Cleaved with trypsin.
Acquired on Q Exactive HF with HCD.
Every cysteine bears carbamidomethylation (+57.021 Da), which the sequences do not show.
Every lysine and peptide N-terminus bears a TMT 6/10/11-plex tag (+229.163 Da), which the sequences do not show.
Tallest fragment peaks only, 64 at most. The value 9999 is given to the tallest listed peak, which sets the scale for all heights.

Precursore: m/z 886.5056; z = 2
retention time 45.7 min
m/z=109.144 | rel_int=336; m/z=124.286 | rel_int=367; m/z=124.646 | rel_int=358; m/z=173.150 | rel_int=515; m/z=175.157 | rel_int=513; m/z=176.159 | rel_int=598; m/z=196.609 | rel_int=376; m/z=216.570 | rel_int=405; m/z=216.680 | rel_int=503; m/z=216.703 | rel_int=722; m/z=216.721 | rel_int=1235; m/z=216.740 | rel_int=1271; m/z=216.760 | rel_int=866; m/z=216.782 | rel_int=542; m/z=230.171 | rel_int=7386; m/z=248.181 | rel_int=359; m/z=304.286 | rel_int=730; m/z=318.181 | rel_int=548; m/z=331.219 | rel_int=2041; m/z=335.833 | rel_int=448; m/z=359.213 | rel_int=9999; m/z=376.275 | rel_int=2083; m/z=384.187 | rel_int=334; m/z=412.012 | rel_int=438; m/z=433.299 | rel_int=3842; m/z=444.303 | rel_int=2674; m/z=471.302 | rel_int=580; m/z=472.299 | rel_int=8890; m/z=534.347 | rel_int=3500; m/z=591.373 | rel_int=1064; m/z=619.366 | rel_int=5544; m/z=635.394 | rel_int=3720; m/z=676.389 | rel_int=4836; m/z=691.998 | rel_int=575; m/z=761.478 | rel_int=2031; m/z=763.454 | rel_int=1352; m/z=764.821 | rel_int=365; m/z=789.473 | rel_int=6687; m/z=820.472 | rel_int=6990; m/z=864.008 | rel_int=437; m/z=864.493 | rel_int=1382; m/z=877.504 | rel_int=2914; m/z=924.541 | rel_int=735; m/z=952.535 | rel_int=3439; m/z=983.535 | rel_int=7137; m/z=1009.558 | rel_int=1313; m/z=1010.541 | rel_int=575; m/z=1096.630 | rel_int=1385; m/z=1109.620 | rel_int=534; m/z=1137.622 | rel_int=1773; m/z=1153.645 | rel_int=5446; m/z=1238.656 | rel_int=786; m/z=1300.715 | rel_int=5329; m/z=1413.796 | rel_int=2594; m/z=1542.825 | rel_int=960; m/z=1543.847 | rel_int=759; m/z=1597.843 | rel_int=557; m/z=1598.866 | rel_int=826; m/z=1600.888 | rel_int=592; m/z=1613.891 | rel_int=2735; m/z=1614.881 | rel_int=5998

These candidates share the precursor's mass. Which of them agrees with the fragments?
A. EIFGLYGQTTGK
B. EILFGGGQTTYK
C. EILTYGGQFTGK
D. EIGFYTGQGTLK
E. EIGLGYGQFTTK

Answer: A

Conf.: 99%
Identified fragments: 376.28 y1 | 433.30 y2 | 534.35 y3 | 635.39 y4 | 763.45 y5 | 820.47 y6 | 983.54 y7 | 1096.63 y8 | 1153.65 y9 | 1300.72 y10 | 1413.80 y11 | 359.21 b1 | 472.30 b2 | 619.37 b3 | 676.39 b4 | 789.47 b5 | 952.54 b6 | 1009.56 b7 | 1137.62 b8 | 1238.66 b9 | 331.22 a1 | 444.30 a2 | 591.37 a3 | 761.48 a5 | 924.54 a6 | 1109.62 a8 | 877.50 prec-H2O++ | 318.18 IFG internal | 230.17 cleaved tag